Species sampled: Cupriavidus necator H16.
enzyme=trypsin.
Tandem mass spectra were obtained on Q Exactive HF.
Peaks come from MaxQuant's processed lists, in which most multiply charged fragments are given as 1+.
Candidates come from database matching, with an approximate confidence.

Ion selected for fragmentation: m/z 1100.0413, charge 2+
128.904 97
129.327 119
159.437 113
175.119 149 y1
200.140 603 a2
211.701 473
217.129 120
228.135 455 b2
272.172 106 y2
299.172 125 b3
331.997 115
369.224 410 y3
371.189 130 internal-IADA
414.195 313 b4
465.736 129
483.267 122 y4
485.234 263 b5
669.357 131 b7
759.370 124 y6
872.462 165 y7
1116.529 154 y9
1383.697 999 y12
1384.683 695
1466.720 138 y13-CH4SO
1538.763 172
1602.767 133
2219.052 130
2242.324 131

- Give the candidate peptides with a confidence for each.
  NIADALAM(+15.99)PGIEDIEFNPPR
Conf.: 99%
Not ruled out: none